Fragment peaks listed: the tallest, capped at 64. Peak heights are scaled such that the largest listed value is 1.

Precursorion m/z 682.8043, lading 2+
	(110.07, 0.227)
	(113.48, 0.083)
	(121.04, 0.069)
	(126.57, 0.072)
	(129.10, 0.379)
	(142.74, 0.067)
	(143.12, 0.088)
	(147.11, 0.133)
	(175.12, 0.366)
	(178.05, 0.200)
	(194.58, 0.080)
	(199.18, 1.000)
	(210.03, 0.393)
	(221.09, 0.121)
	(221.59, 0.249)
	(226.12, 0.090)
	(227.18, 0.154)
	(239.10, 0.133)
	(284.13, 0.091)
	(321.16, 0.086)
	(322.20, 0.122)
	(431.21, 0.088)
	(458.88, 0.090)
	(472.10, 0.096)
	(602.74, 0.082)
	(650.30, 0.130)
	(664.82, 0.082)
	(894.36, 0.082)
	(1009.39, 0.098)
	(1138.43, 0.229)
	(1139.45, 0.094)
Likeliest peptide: LIEDDENSQC[Propionamide]K
Est. probability: 90%
Molecular formula: C54H89N15O24S; Mass error: +1.1 ppm; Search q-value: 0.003; From protein: L-lactate dehydrogenase C chain (LDHC, P07864); Location: 12-22
Peak assignments: y(1)-H2O = 129.10; y(1) = 147.11; a(2) = 199.18; b(2) = 227.18; y(2) = 321.16; y(5) = 650.30; y(7) = 894.36; y(8) = 1009.39; y(9) = 1138.43

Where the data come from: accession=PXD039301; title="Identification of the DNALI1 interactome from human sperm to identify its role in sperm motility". Sample organism: Homo sapiens. The study asks which proteins interact with the inner dynein arm light intermediate chain DNALI1 in human sperm, to explain its role in sperm motility and asthenospermia. DNALI1 was immunoprecipitated from sperm of fertile men and compared with IgG control pull-downs, in triplicate. Sample conditions: material: sperm; treatment: IgG control immunoprecipitation; extract: immunoprecipitate, in-gel digest. Digestion protease: trypsin. The mass spectrometer used for acquisition was Orbitrap Fusion. Processing: isotope clusters collapsed and converted to charge 1; other peaks left as measured.